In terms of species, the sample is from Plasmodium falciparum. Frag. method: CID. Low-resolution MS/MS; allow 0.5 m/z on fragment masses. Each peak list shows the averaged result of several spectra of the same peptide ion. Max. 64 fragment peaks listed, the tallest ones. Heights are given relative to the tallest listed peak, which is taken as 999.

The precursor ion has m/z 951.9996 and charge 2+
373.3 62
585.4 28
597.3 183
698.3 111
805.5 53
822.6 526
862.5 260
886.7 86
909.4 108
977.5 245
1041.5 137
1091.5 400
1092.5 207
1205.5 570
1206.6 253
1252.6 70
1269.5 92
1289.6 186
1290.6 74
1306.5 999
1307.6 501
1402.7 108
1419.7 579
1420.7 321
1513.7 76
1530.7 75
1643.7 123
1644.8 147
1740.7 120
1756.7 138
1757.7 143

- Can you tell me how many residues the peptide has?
  Length: 16 residues.

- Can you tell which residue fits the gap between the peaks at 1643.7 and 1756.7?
  A residue mass of 113.1, that of leucine or isoleucine (L/I), matches the observed gap of 113.0.

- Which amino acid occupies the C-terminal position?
  That is lysine (K).

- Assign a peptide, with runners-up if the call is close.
  LQEILTNNDNNFNLLK, 0.99

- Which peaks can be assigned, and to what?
  1306.5 = y(11), 1419.7 = y(12), 1205.5 = y(10), 822.6 = y(14)-H2O 2+, 1307.6 = y(11) isotope, 1091.5 = y(9), 1420.7 = y(12) isotope, 862.5 = y(7), 1206.6 = y(10) isotope, 977.5 = y(8), 1092.5 = y(9) isotope, 1289.6 = y(11)-NH3, 597.3 = b(5), 1644.8 = y(14)-NH3, 1757.7 = b(15) isotope, 1756.7 = b(15), 1041.5 = b(9), 1643.7 = b(14), 698.3 = b(6), 1402.7 = y(12)-NH3, 909.4 = b(8)-NH3, 1269.5 = b(11), 1513.7 = b(13)-NH3, 1530.7 = b(13), 1290.6 = y(11)-NH3 isotope, 1252.6 = b(11)-NH3, 373.3 = y(3)

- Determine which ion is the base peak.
  Ion: y(11). m/z: 1306.5. Corresponds to the last 11 residues (TNNDNNFNLLK), charge 1+.

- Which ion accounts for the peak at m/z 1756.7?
  You are looking at b(15) at m/z 1756.7, which corresponds to the first 15 residues (LQEILTNNDNNFNLL), charge 1+.